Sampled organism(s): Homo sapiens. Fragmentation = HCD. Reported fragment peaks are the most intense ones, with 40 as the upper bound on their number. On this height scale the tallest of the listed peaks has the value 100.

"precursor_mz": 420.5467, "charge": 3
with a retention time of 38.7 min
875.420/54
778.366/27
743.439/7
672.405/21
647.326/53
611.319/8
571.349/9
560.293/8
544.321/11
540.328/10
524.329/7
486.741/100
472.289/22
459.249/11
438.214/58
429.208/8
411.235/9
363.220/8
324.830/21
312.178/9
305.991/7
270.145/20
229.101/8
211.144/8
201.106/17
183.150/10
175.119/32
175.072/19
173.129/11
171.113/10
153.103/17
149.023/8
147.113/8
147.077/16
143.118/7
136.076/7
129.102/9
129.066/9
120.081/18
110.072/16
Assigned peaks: 486.741 (y8++) | 438.214 (y7++) | 875.420 (y7) | 647.326 (y5) | 175.119 (y1) | 778.366 (y6) | 324.830 (y8+++) | 270.145 (b3-H2O) | 175.072 (b2) | 120.081 (immonium F) | 201.106 (internal PM-CO) | 147.077 (a2) | 110.072 (immonium H) | 459.249 (y3) | 183.150 (internal LP-CO) | 312.178 (y2) | 429.208 (y7-H2O++) | 229.101 (internal PM) | 560.293 (y4) | 211.144 (internal LP)
Possible identities:
#1 SSLPPMSTFHR 0.99
Modifications: none
Chemical formula: C55H86N16O16S
Error: +4.3 ppm
Share of listed intensity explained: 71%
Bond coverage: 9 of 10
Protein: Transcription factor 4 (TCF4, P15884)
Residues: 275-285
Protein's organism: Homo sapiens
Precursor neutral mass: 1258.618 Da
Stretches of unproven order: none